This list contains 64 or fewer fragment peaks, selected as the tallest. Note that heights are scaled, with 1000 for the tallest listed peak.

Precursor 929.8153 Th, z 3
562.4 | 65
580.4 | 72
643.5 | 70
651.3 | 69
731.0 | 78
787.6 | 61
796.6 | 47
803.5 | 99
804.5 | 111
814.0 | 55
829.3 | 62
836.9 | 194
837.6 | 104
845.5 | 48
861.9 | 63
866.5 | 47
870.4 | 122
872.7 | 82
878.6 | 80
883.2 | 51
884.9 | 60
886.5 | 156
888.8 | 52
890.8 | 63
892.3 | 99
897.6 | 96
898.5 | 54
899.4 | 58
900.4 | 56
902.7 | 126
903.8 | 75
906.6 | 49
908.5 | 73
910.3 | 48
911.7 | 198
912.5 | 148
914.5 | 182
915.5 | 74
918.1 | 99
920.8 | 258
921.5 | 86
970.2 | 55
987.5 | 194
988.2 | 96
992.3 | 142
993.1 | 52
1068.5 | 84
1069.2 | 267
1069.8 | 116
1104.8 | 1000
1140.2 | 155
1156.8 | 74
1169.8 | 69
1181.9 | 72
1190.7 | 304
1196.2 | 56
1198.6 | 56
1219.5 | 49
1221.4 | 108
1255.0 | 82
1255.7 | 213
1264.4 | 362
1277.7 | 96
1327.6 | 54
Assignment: IFM(ox)TAAYSDVVLNKGENSELLEISK
Confidence in the match: 0.90
Modified residues: oxidation on M3
Elemental formula: C123H199N29O42S
Calculated monoisotopic mass: 2786.4048 Da
Precursor error: +6.9 ppm
Measured neutral mass: 2786.424 Da
Residues whose order the peaks leave open: S8-D9, N13-G15, N17-L21, S24-K25
Fragment ions: 1104.8 (y20^2) | 1264.4 (y23^2) | 1190.7 (y22^2) | 1069.2 (y19^2) | 836.9 (y15^2) | 987.5 (y18^2) | 886.5 (y16^2) | 1140.2 (y21^2) | 1221.4 (b22^2) | 892.3 (y24^3) | 1277.7 (b23^2) | 878.6 (b16^2) | 1156.8 (b21^2) | 580.4 (b5) | 651.3 (b6) | 787.6 (y14^2) | 814.0 (b15^2) | 1327.6 (b12)

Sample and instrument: The study's record names Bathymodiolus thermophilus and Bathymodiolus azoricus. Recorded for this sample: material: gill tissue. Cleaved with trypsin. Fragments were measured at unit resolution, so match them within 0.5 m/z.